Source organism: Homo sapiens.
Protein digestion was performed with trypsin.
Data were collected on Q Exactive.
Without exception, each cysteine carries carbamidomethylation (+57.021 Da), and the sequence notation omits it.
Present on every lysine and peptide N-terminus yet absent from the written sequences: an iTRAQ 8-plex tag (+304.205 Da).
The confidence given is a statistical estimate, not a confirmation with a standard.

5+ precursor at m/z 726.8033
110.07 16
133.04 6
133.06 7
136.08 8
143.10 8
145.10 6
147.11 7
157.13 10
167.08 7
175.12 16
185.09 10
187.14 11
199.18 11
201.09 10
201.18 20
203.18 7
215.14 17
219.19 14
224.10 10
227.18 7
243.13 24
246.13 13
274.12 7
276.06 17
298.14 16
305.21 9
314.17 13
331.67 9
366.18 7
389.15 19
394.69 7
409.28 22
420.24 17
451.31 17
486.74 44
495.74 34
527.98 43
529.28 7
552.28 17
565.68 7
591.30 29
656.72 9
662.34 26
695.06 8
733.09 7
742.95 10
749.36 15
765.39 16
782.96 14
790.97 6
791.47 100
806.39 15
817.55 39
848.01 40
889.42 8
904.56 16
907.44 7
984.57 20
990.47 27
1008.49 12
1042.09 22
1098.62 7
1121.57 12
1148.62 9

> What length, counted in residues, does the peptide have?
28 residues.

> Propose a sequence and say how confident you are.
DGNASGTTLLEALDCILPPTRPTDKPLR - 0.99

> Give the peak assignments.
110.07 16 unknown
133.04 6 immonium C(cam)
133.06 7 unknown
136.08 8 unknown
143.10 8 unknown
145.10 6 unknown
147.11 7 unknown
157.13 10 unknown
167.08 7 unknown
175.12 16 y1
185.09 10 unknown
187.14 11 int(TL-CO)
199.18 11 int(LL-CO)
201.09 10 int(EA)
201.18 20 unknown
203.18 7 unknown
215.14 17 int(TL)
219.19 14 unknown
224.10 10 unknown
227.18 7 int(LL)
243.13 24 int(LE)
246.13 13 int(CI-CO)
274.12 7 int(CI)
276.06 17 int(DC)
298.14 16 unknown
305.21 9 cleaved tag
314.17 13 int(LEA)
331.67 9 unknown
366.18 7 unknown
389.15 19 int(LDC)
394.69 7 unknown
409.28 22 y4(2+)
420.24 17 b1
451.31 17 unknown
486.74 44 unknown
495.74 34 unknown
527.98 43 y11(3+)
529.28 7 unknown
552.28 17 unknown
565.68 7 y12(3+)
591.30 29 b3
656.72 9 y14(3+)
662.34 26 b4
695.06 8 y15(3+)
733.09 7 unknown
742.95 10 y10(2+)
749.36 15 b5
765.39 16 unknown
782.96 14 y11-NH3(2+)
790.97 6 unknown
791.47 100 y11(2+)
806.39 15 b6
817.55 39 y4
848.01 40 y12(2+)
889.42 8 b7-H2O
904.56 16 y13(2+)
907.44 7 b7
984.57 20 y14(2+)
990.47 27 b8-H2O
1008.49 12 b8
1042.09 22 y15(2+)
1098.62 7 y16(2+)
1121.57 12 b9
1148.62 9 unknown

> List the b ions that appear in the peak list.
b1, b3, b4, b5, b6, b7, b8 and b9.

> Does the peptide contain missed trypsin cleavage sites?
None were missed.

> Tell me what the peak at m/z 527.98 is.
m/z 527.98 = y11(3+); the last 11 residues (PPTRPTDKPLR), charge 3+.